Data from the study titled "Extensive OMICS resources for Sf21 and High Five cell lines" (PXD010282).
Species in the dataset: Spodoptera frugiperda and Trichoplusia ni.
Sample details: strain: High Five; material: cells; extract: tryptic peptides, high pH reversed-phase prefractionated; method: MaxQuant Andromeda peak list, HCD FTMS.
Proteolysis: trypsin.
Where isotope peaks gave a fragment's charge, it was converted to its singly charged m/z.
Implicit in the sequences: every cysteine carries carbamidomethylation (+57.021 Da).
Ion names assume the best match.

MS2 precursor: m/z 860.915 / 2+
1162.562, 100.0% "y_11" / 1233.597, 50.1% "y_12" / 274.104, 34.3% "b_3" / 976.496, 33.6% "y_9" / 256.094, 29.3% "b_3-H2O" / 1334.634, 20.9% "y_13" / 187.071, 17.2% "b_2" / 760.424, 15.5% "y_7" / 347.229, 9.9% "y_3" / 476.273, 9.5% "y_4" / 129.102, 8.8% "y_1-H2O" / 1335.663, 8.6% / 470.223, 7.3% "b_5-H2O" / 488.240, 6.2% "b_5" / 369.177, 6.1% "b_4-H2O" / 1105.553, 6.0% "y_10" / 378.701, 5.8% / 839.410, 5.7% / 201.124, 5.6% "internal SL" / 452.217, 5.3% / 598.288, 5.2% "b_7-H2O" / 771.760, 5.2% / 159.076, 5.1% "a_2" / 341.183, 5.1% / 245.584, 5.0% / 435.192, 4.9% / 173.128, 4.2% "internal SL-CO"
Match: DASLTAGESEANVESLK (99%)
Modifications: none
Chemical formula: C70H117N19O31
Calculated monoisotopic mass: 1719.8163 Da
Share of listed intensity explained: 89%
From protein: Uncharacterized protein LOC113492127 isoform X1 (LOC113492127, A0A7E5VAF0)
Organism: Trichoplusia ni
Stretches of unproven order: D1-A2, S9-E10, A11-V13, S15-K17